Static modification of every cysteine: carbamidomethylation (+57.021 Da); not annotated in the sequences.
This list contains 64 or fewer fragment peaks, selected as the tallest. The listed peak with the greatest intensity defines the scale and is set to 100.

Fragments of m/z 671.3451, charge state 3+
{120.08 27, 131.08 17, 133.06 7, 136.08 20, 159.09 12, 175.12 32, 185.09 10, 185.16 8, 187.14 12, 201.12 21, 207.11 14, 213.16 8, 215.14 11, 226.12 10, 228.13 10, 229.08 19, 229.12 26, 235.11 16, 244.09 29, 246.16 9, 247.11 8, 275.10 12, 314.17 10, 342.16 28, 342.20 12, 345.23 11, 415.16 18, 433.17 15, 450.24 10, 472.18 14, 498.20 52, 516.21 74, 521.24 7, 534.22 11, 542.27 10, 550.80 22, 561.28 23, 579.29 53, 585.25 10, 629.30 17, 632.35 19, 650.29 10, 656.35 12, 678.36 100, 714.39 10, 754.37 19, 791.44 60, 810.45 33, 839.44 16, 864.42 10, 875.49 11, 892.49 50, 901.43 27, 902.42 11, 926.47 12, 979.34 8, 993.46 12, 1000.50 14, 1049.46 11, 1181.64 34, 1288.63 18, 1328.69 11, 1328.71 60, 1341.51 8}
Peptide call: (+27.99)-EALNEVFGSNITNHLAVR
Estimated confidence: 0.35
Lower-ranked matches: something else [0.65]
Precursor neutral mass: 2011.013 Da
Fragment ions:
{120.08 27 imm. F, 131.08 17 n/a, 133.06 7 n/a, 136.08 20 n/a, 159.09 12 n/a, 175.12 32 y1, 185.09 10 n/a, 185.16 8 n/a, 187.14 12 n/a, 201.12 21 n/a, 207.11 14 n/a, 213.16 8 n/a, 215.14 11 n/a, 226.12 10 n/a, 228.13 10 n/a, 229.08 19 b2, 229.12 26 n/a, 235.11 16 n/a, 244.09 29 n/a, 246.16 9 n/a, 247.11 8 n/a, 275.10 12 n/a, 314.17 10 a3, 342.16 28 b3, 342.20 12 n/a, 345.23 11 y3, 415.16 18 n/a, 433.17 15 n/a, 450.24 10 n/a, 472.18 14 n/a, 498.20 52 n/a, 516.21 74 n/a, 521.24 7 n/a, 534.22 11 n/a, 542.27 10 n/a, 550.80 22 n/a, 561.28 23 n/a, 579.29 53 n/a, 585.25 10 b5, 629.30 17 n/a, 632.35 19 n/a, 650.29 10 n/a, 656.35 12 y12-NH3²⁺, 678.36 100 n/a, 714.39 10 y13²⁺, 754.37 19 n/a, 791.44 60 n/a, 810.45 33 y7, 839.44 16 n/a, 864.42 10 n/a, 875.49 11 n/a, 892.49 50 y16²⁺, 901.43 27 n/a, 902.42 11 n/a, 926.47 12 n/a, 979.34 8 n/a, 993.46 12 n/a, 1000.50 14 n/a, 1049.46 11 n/a, 1181.64 34 y11, 1288.63 18 n/a, 1328.69 11 n/a, 1328.71 60 y12, 1341.51 8 n/a}

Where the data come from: The sample is from Arabidopsis thaliana. The sample: strain: Col-0; material: root; treatment: biotin 150 µM, 1 h; extract: streptavidin pull-down of biotinylated proteins. The digesting enzyme was trypsin. Spectrometer: Q Exactive HF. Charge deconvolution was applied to those fragments whose charge was readable.